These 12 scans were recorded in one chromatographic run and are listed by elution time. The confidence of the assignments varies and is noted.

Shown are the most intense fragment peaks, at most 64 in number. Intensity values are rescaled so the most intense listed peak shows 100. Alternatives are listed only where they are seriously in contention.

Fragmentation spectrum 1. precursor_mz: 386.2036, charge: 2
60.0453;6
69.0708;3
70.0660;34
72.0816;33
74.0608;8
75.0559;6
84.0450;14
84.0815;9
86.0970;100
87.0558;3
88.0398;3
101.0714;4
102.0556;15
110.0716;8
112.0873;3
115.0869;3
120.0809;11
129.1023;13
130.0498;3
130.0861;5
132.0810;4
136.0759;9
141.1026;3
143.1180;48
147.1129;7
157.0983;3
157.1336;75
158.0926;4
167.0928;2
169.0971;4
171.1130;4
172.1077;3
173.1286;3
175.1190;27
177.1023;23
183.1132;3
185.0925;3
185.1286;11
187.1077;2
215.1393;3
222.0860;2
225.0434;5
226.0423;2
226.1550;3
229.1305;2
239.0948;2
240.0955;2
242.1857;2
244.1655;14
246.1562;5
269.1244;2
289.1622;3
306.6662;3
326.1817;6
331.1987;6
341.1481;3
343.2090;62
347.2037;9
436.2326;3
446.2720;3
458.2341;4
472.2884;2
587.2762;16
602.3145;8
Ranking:
* AIEDPAR [0.98]
Annotated peaks:
imm. P	70.0660
imm. E-18	84.0450
imm. L/I	86.0970
imm. D	88.0398
imm. E	102.0556
imm. R-17	112.0873
int. PA-28	141.1026
a2	157.1336
y1-17	158.0926
int. PA	169.0971
y1	175.1190
b2	185.1286
y2-17	229.1305
y2	246.1562
y3-17	326.1817
y3	343.2090
y4	458.2341
y5	587.2762

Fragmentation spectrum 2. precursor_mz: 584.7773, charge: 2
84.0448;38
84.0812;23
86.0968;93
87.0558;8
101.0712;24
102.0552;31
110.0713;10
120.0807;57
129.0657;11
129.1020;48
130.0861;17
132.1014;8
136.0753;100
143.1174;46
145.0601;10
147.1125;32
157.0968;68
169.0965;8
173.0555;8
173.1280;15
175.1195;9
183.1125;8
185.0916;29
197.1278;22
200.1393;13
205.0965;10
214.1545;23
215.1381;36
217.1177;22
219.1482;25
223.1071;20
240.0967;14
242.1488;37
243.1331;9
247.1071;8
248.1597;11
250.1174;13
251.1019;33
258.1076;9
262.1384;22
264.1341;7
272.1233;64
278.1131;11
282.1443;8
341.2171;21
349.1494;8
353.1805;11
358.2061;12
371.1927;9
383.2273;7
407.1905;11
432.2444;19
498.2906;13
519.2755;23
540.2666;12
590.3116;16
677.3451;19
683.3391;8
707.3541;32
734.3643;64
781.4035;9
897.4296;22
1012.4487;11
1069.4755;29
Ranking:
* VGDYGSASGLDK [0.99]
Annotated peaks:
imm. K-17	84.0812
imm. L/I	86.0968
a2	129.1020
y1-17	130.0861
imm. Y	136.0753
int. GS	145.0601
y1	147.1125
b2	157.0968
int. GD	173.0555
y2	262.1384
b3	272.1233
y4	432.2444
y5	519.2755
y6	590.3116
y7	677.3451
y8	734.3643
y9	897.4296
y10	1012.4487
y11	1069.4755

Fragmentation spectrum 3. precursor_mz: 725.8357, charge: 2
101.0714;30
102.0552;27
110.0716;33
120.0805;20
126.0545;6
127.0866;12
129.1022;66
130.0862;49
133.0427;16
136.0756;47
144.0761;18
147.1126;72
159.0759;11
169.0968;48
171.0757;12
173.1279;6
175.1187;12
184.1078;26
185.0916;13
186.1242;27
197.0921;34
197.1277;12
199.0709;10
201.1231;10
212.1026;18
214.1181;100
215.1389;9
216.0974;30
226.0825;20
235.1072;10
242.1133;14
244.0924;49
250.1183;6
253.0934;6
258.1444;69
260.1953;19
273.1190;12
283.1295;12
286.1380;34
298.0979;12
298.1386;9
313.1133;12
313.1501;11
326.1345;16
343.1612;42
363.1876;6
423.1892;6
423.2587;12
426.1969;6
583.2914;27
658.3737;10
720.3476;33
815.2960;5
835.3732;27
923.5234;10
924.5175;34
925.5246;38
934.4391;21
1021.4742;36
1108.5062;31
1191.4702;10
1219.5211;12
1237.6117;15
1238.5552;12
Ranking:
* VNESSVDHC(cam)YLK [0.99]
Annotated peaks:
imm. E	102.0552
imm. H	110.0716
y1-18	129.1022
y1-17	130.0862
imm. C(cam)	133.0427
imm. Y	136.0756
y1	147.1126
a2	186.1242
b2-17	197.0921
b2	214.1181
int. NE-28	216.0974
int. NE-18	226.0825
int. NE	244.0924
int. DH	253.0934
y2	260.1953
int. HC(cam)	298.0979
b3-17	326.1345
b3	343.1612
y3	423.2587
y4	583.2914
y5	720.3476
y6	835.3732
y7	934.4391
y8	1021.4742
y9	1108.5062
b10	1191.4702

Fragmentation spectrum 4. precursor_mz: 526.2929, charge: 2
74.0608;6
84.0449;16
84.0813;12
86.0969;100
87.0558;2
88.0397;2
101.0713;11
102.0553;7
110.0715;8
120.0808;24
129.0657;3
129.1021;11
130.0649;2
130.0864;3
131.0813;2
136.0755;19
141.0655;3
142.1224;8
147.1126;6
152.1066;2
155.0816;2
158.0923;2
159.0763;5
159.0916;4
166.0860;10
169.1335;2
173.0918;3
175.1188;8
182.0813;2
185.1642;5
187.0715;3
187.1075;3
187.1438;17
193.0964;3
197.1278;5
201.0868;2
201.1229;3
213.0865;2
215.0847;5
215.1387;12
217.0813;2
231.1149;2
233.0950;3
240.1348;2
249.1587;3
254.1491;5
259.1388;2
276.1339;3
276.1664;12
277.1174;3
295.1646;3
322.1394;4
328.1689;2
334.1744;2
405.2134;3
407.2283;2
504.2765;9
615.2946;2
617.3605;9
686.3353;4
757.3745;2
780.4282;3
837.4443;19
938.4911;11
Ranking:
* ITGYIVETR [0.99]
Annotated peaks:
imm. T	74.0608
imm. E-18	84.0449
imm. L/I	86.0969
imm. E	102.0553
int. TG-28	131.0813
imm. Y	136.0755
int. TG-18	141.0655
y1-17	158.0923
int. TG	159.0763
y1	175.1188
a2	187.1438
b2-18	197.1278
b2	215.1387
b3-18	254.1491
y2-17	259.1388
y2	276.1664
int. TGY	322.1394
int. GYI	334.1744
y3	405.2134
y4	504.2765
y5	617.3605
y6	780.4282
y7	837.4443
y8	938.4911

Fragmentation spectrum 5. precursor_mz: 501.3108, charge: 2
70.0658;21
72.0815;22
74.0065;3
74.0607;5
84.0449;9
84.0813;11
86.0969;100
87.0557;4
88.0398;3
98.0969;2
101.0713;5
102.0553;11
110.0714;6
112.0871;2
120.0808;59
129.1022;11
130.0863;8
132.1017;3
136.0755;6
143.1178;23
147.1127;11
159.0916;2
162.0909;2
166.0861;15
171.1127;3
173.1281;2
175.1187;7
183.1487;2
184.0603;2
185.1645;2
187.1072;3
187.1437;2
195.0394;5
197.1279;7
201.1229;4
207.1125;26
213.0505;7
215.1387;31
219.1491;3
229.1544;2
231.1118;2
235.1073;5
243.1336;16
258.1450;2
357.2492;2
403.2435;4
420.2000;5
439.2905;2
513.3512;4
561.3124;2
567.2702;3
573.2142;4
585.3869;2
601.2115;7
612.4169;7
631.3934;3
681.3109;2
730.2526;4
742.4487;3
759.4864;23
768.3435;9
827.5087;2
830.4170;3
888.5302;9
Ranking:
* LEFVRPIK [0.99]
Annotated peaks:
imm. P	70.0658
imm. V	72.0815
imm. E-18	84.0449
imm. K-17	84.0813
imm. L/I	86.0969
imm. E	102.0553
imm. R-17	112.0871
imm. F	120.0808
y1-18	129.1022
y1-17	130.0863
y1	147.1127
a2	215.1387
b2	243.1336
y3	357.2492
int. FVR	403.2435
y4	513.3512
y5	612.4169
y6	759.4864
y7	888.5302
Probably mixed in: SFSNFGGMR [z=2] - y1 175.1187, b2 235.1073, y4 420.2000, y5 567.2702, y6 681.3109, y7 768.3435

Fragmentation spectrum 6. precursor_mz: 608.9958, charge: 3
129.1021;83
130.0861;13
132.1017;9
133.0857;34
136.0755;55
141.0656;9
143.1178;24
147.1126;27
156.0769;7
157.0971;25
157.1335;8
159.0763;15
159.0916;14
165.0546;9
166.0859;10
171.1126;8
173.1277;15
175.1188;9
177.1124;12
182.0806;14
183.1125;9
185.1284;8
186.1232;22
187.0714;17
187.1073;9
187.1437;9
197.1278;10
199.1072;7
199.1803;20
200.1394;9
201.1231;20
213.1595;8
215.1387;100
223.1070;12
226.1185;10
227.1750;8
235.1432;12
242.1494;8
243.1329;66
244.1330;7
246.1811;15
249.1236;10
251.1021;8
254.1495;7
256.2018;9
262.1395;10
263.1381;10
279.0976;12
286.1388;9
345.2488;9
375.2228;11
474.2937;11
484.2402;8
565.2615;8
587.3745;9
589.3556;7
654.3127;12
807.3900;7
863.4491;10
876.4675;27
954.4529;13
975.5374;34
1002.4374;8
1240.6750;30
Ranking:
* VGEGGGKPQEGELIEVVK [0.99]
Annotated peaks:
a2	129.1021
y1-17	130.0861
y1	147.1126
b2	157.0971
y3^2+	173.1277
y2	246.1811
b3	286.1388
y3	345.2488
y4	474.2937
y5	587.3745
y17^2+	863.4491
y11	1240.6750

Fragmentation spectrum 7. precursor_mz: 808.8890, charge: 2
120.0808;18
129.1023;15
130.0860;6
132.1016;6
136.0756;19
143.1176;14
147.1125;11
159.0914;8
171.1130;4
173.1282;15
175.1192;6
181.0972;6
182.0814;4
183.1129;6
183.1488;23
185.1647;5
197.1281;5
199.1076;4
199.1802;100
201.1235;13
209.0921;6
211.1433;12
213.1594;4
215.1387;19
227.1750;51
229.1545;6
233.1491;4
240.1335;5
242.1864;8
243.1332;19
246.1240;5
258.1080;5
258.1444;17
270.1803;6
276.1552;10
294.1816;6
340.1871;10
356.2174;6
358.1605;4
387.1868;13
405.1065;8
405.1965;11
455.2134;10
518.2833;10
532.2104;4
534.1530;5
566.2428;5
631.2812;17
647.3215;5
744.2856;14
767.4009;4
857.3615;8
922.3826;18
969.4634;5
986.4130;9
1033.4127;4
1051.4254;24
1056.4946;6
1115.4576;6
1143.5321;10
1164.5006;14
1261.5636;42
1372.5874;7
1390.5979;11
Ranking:
* IIEPLEDC(cam)EIEEK [0.99]
Annotated peaks:
y1-18	129.1023
y1-17	130.0860
y1	147.1125
int. PL-28	183.1488
a2	199.1802
int. PL	211.1433
int. IE-28	215.1387
b2	227.1750
int. IE	243.1332
y2-18	258.1444
y2	276.1552
int. IEP	340.1871
b3	356.2174
int. LED	358.1605
y3-18	387.1868
int. EDC(cam)	405.1065
y3	405.1965
int. PLED	455.2134
y4	518.2833
int. C(cam)EIE	532.2104
int. EDC(cam)E	534.1530
y10^2+	631.2812
y5	647.3215
int. PLEDC(cam)E	744.2856
y7	922.3826
y8-18	1033.4127
y8	1051.4254
y9	1164.5006
y10	1261.5636
y11-18	1372.5874
y11	1390.5979

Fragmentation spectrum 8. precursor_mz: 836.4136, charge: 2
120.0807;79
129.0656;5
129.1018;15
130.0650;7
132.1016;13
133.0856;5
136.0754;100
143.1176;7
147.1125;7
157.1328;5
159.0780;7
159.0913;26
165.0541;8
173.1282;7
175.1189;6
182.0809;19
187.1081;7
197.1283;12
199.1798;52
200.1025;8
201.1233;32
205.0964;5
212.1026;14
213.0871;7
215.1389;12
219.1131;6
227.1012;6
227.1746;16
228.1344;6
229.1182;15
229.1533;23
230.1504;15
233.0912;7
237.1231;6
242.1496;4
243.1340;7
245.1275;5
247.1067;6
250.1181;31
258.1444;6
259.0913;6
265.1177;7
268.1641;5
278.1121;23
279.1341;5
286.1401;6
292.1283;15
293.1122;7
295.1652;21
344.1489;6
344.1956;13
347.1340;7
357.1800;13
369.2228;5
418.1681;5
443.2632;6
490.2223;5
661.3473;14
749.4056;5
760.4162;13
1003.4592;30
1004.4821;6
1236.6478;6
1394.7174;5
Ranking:
* NYSAFETVVSDLQAK [0.90]
Annotated peaks:
imm. F	120.0807
y1-18	129.1018
imm. Y	136.0754
y1	147.1125
y2-17	201.1233
a2	250.1181
b2	278.1121
b3-18	347.1340
b4-18	418.1681
y6	661.3473
y7	760.4162
y11	1236.6478
y13	1394.7174

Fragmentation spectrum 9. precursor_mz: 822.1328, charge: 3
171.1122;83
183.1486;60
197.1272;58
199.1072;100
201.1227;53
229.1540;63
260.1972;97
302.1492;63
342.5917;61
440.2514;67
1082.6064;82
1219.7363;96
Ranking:
* TPIGAFNGTLSSVPLHELGTLVIK [0.60]
* anything else [0.40]
Annotated peaks:
a2	171.1122
int. VP	197.1272
b2	199.1072
int. LS	201.1227
y2	260.1972
b5	440.2514
y11	1219.7363

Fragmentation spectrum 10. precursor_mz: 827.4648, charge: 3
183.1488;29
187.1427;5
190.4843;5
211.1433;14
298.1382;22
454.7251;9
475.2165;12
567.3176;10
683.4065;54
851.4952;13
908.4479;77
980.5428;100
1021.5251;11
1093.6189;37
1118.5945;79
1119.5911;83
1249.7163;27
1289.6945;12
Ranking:
* KGAAIEIPAEIVGLPLPTFEWTK [0.90]
Annotated peaks:
int. IP-28	183.1488
int. IP	211.1433
int. PAE	298.1382
y7^2+	454.7251
int. PTFE	475.2165
b7	683.4065
b9	851.4952
y7	908.4479
b10	980.5428
y8	1021.5251
b11	1093.6189
y9	1118.5945
y9 iso1	1119.5911
b13	1249.7163

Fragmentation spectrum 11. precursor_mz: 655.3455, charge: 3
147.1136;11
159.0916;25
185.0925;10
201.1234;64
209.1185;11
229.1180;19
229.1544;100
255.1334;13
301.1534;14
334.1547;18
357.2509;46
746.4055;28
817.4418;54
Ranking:
* DLMNQVFSVIANSSTPLK [0.90]
Annotated peaks:
y1	147.1136
a2	201.1234
b2	229.1180
y3	357.2509
y7	746.4055
y8	817.4418

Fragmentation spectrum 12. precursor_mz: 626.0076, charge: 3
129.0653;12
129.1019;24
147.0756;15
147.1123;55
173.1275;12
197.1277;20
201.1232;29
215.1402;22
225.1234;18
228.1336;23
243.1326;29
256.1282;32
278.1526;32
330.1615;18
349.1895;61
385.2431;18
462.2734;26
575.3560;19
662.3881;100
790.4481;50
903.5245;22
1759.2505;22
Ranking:
* SSVQSLEIELQSLLAMK [0.99]
Annotated peaks:
y1-18	129.1019
a2	147.0756
y1	147.1123
int. SL-28	173.1275
int. SL	201.1232
int. LE-28	215.1402
int. LE-18	225.1234
int. VQ	228.1336
int. LE	243.1326
b3-18	256.1282
y2	278.1526
y3	349.1895
int. SLLA	385.2431
y4	462.2734
y5	575.3560
y6	662.3881
y7	790.4481
y8	903.5245

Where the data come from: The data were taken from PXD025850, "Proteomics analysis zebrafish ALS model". Material from Danio rerio was analysed. Conditions of this sample: material: whole larvae; time: 6 days post fertilization. The proteins were cleaved with trypsin. The mass spectrometer was Q Exactive.